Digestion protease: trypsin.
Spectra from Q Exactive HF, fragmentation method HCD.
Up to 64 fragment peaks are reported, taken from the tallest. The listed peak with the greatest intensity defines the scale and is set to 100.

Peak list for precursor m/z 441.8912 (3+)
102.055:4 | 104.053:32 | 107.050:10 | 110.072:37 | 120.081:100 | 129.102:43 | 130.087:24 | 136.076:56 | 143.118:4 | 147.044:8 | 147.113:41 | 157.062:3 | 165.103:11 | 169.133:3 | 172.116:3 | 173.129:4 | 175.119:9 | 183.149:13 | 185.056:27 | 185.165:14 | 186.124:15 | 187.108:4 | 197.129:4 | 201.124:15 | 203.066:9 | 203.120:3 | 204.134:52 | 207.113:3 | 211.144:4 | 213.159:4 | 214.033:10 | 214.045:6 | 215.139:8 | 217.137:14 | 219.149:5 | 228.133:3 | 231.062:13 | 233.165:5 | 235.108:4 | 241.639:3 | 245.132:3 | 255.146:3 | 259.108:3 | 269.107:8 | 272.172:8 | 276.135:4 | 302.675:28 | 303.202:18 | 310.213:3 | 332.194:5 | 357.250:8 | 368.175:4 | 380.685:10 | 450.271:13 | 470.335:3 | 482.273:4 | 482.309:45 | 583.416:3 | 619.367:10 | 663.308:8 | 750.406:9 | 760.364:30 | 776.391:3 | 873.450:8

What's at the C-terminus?
The residue is arginine (R).

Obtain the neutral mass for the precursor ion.
The expression (m/z − 1.00728) × 3 evaluates to 1322.652 Da.

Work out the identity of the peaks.
| m/z | ion |
|---|---|
| 175.119 | y1+ |
| 272.172 | y2+ |
| 482.309 | y4+ |
| 619.367 | y5+ |
| 750.406 | y6+ |
| 231.062 | b2+ |
| 255.146 | y2-NH3+ |
| 203.066 | a2+ |
| 368.175 | internal VMH |
| 104.053 | immonium M |
| 110.072 | immonium H |

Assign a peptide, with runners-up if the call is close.
DDMIVMHPLPR [confident]

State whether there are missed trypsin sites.
Missed cleavages: none.

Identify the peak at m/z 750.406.
It is y6+ at m/z 750.406: the last 6 residues (MHPLPR), charge 1+.

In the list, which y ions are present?
y1, y2, y4, y5 and y6.

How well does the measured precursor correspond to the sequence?
Error in ppm: +3.2 (calculated m/z 441.8898).